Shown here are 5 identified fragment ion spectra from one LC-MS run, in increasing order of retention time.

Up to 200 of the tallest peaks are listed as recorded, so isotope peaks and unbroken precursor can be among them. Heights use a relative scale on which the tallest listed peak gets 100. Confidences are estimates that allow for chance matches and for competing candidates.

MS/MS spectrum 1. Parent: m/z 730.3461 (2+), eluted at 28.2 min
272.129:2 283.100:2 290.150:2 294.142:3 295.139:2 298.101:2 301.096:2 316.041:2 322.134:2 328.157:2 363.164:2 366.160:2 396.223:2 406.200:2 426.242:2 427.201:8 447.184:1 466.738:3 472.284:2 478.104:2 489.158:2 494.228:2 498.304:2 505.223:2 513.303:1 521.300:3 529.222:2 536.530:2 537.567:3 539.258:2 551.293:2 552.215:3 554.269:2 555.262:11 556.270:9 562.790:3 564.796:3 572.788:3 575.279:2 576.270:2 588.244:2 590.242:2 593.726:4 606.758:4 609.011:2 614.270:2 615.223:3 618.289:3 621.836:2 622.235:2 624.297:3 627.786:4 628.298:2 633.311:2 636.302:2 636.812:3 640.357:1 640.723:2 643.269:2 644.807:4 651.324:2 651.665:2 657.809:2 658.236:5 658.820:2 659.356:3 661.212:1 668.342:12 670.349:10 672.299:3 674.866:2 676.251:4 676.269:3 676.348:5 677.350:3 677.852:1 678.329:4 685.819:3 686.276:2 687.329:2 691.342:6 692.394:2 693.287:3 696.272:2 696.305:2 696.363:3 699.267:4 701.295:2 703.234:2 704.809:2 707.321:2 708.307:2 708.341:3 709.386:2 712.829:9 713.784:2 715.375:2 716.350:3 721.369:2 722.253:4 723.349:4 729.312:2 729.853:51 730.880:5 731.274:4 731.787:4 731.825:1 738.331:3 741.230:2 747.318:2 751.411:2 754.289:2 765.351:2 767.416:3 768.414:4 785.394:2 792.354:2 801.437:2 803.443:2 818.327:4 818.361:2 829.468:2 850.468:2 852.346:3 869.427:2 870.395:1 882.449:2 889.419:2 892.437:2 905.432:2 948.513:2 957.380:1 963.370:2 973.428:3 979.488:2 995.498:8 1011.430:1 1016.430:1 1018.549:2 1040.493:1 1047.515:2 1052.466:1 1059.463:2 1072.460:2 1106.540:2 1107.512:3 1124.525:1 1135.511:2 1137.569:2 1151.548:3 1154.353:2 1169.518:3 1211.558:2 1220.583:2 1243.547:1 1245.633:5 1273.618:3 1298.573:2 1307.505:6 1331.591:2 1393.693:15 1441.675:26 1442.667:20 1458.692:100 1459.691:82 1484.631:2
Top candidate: TSFENNVLQHDR
Confidence: probable, 90%
Next best: none in contention
Peak annotations: y2 290.15; y3 427.20; y4 555.26; y5 668.34; y6 767.42; y8 995.50; y9 1124.53; y10^2 636.30; b6 693.29; b7 792.35; b8 905.43; y5-17 651.32; y9-18 1106.54; y9-17 1107.51; y9-17^2 554.27; y10-17^2 627.79; b4-18 447.18; b6-17 676.25; precursor 1459.69

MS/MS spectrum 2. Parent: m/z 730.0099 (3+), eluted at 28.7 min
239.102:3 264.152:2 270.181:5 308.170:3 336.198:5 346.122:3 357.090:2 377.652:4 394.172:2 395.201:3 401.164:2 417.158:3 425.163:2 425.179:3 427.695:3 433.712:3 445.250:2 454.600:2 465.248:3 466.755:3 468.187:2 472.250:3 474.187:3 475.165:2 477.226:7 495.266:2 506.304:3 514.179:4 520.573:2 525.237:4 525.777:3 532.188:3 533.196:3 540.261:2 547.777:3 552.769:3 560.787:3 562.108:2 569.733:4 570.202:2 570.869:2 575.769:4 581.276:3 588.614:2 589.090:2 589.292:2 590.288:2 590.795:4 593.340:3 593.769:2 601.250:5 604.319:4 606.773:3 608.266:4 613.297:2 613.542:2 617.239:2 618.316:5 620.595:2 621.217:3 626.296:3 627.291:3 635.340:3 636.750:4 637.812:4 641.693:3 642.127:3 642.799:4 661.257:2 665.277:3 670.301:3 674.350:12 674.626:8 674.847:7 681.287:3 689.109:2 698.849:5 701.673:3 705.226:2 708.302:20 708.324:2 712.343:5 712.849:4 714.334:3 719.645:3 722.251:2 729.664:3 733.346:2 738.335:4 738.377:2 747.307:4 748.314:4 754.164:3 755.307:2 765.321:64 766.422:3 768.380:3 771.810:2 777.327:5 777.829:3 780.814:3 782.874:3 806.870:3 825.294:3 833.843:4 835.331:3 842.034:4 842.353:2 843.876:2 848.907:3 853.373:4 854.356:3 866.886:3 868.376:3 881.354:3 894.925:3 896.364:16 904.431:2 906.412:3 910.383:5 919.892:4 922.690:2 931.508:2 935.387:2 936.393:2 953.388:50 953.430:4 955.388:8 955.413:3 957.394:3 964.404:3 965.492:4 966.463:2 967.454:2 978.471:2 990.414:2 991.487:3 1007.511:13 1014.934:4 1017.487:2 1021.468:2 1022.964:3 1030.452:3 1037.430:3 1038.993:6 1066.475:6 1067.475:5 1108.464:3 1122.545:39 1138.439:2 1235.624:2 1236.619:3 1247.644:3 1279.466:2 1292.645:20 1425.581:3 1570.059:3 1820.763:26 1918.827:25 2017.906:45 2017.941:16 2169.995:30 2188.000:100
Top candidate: AVVVHEKEDDLGMGTDEESK
Confidence: confident, 99%
Next best: none in contention
Peak annotations: y6 708.30; y7 765.32; y8 896.36; y9 953.39; y10 1066.48; y13 1425.58; y14^2 777.33; y16^2 910.38; y17 1918.83; y18 2017.91; b3 270.18; b5 506.30; b6 635.34; b9 1007.51; b10 1122.55; b11 1235.62; b11^2 618.32; b12 1292.65; b13^2 712.34; b16^2 848.91; b19^2 1021.47; y7-18 747.31; y9-18 935.39; y9-18^2 468.19; b10-18^2 552.77; b12-18^2 637.81; b15-17^2 782.87; precursor 2188.00; internal TDE 346.12; internal HEK 395.20; internal DDLG 401.16; internal TDEE 475.17; b13^2 13C 712.85; y7-18 13C 748.31; y14^2 13C 777.83; y9-18 13C 936.39; y10 13C 1067.48; b11 13C 1236.62

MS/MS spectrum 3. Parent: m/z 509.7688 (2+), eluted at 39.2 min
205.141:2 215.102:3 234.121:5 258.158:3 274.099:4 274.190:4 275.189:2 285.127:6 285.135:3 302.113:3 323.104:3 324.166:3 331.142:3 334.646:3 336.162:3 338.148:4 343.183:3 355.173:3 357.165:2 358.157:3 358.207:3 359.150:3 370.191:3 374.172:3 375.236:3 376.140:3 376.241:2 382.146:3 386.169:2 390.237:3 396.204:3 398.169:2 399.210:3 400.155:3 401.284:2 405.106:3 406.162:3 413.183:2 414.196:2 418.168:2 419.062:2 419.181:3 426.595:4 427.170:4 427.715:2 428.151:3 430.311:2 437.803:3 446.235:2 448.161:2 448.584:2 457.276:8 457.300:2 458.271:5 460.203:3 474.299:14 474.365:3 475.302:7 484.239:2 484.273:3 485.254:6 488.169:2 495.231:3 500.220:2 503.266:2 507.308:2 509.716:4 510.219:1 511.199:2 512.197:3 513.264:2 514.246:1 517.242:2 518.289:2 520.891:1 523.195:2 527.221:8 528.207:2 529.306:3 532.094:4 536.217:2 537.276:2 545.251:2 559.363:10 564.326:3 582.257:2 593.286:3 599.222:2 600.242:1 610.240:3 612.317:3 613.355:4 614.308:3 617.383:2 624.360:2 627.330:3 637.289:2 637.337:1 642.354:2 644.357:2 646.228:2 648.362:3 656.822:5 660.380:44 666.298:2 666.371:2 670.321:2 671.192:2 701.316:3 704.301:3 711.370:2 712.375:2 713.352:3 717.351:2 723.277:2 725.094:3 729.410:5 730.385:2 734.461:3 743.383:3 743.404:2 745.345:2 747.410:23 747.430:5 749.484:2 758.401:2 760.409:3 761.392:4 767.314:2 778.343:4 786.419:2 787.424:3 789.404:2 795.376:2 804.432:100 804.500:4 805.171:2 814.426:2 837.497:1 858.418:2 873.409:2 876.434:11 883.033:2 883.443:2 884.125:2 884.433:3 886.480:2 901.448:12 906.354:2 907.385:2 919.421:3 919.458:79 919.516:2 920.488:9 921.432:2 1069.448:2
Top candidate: VDGSWVTVR
Confidence: confident, 99%
Next best: none in contention
Peak annotations: y2 274.19; y3 375.24; y4 474.30; y5 660.38; y6 747.41; y7 804.43; y8 919.46; b2 215.10; b4 359.15; b7 745.35; y3-17 358.21; y4-17 457.28; y6-17 730.39; y7-18 786.42; y8-18 901.45; b5-18 527.22; a7 717.35; y3 13C 376.24; y4 13C 475.30

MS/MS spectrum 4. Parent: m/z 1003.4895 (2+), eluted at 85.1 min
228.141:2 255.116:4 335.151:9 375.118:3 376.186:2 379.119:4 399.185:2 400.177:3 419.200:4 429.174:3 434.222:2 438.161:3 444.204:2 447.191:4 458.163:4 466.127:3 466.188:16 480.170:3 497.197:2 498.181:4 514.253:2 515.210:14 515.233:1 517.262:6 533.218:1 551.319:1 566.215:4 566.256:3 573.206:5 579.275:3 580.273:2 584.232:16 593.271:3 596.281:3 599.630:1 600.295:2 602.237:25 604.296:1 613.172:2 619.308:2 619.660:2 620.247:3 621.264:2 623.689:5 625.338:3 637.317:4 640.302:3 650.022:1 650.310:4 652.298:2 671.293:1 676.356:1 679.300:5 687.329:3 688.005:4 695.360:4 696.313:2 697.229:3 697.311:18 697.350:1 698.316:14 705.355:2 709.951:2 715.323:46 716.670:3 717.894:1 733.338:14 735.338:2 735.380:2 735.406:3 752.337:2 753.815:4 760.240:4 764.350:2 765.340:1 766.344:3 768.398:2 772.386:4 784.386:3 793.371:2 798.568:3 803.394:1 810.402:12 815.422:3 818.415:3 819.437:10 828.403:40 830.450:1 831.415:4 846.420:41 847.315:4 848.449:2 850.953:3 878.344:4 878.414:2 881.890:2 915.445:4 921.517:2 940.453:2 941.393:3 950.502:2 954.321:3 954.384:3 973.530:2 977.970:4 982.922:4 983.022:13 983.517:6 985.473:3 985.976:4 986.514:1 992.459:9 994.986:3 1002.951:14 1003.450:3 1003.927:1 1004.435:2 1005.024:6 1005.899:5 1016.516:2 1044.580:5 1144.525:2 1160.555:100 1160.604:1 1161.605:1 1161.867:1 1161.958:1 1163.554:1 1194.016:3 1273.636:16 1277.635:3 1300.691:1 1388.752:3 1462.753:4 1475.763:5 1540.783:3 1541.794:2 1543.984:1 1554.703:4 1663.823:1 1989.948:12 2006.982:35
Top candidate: DTQTSSILPADLNAIMC[+57.0215]R
Confidence: confident, 99%
Next best: none in contention
Peak annotations: y2 335.15; y3 466.19; y4 579.28; y5 650.31; y6 764.35; y8 992.46; y10 1160.56; y11 1273.64; y11^2 637.32; y15^2 831.42; b5 533.22; b6 620.25; b7 733.34; b8 846.42; b15 1540.78; y14-17^2 772.39; b5-18 515.21; b6-18 602.24; b7-18 715.32; b8-18 828.40; precursor-17^2 994.99; y4 13C 580.27; b15 13C 1541.79

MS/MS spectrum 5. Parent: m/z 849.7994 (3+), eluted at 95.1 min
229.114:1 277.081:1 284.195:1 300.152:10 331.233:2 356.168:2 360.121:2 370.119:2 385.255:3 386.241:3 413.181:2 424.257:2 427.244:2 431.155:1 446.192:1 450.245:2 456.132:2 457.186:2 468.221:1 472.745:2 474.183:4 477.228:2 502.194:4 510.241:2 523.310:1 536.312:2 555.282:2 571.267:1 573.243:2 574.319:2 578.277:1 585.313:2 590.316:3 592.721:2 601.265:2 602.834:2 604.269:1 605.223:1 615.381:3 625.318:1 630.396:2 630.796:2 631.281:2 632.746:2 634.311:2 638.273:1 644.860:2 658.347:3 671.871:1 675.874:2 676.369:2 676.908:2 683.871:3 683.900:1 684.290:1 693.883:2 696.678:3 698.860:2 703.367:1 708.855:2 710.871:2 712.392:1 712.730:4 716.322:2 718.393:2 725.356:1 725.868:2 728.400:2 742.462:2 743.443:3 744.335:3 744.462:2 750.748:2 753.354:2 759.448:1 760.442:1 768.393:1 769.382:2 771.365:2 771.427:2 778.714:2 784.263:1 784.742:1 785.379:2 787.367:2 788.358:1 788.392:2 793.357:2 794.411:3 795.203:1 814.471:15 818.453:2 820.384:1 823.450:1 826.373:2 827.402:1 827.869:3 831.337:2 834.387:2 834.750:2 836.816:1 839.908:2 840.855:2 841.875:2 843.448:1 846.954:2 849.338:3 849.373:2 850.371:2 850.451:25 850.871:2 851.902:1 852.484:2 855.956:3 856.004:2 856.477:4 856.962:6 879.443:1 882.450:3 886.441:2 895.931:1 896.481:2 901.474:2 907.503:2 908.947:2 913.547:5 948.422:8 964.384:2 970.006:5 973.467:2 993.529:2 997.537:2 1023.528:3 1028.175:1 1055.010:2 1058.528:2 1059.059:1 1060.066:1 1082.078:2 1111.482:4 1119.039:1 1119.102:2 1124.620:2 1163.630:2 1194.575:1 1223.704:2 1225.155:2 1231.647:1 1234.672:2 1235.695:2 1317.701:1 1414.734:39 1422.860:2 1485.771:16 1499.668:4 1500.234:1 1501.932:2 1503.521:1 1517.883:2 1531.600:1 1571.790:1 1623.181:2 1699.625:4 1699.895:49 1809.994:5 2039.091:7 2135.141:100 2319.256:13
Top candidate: VEALPVEVPEHIAAVSFETLAVAR
Confidence: probable, 90%
Next best: none in contention
Peak annotations: y6 630.40; y9 993.53; y11 1163.63; y12 1234.67; y16^2 855.96; y17 1809.99; y18^2 970.01; y20 2135.14; y21^2 1124.62; y22 2319.26; b2 229.11; b3 300.15; b14^2 728.40; y16-18^2 846.95; y17-18^2 896.48; y20-18^2 1059.06; b13-18^2 683.87; internal LAV 284.20

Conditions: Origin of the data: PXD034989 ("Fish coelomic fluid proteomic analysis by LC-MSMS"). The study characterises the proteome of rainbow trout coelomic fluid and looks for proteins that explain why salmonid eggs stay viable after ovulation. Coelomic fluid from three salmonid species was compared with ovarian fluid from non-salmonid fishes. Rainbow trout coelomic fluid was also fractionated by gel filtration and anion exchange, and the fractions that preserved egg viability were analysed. Cleaved with trypsin. MS instrument: timsTOF Pro.